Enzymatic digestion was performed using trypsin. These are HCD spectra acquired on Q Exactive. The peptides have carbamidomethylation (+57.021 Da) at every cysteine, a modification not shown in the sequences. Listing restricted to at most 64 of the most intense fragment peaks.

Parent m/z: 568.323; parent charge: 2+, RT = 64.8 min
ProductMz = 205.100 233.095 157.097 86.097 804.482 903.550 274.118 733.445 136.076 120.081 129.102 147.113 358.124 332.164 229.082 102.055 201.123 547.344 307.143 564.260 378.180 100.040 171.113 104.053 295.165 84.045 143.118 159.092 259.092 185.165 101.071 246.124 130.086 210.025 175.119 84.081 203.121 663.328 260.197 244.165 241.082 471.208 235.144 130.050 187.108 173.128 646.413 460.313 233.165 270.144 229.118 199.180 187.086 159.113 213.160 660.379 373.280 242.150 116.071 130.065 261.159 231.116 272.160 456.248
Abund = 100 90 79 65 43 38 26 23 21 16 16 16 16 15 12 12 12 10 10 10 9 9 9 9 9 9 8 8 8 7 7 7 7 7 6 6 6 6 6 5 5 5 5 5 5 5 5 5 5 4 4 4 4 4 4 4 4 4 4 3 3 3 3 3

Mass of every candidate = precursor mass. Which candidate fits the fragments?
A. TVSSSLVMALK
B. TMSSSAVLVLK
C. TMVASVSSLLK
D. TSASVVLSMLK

C, sequence TMVASVSSLLK. Matching b and y ions: 3 for A, 4 for B, 11 for C and 2 for D.

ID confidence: high
Peak annotations: {"y1": 147.113, "y2": 260.197, "y3": 373.280, "y4": 460.313, "y5": 547.344, "y6": 646.413, "y7": 733.445, "y8": 804.482, "y9": 903.550, "b2": 233.095, "b3": 332.164, "y1-H2O": 129.102, "y1-NH3": 130.086, "a2": 205.100, "int. VA-CO": 143.118, "int. SV-CO": 159.113, "int. VA": 171.113, "int. SL-CO": 173.128, "int. SV": 187.108, "int. SL": 201.123, "int. MV-CO": 203.121, "int. MV": 231.116, "immonium K-NH3": 84.081, "immonium L/I": 86.097, "immonium M": 104.053}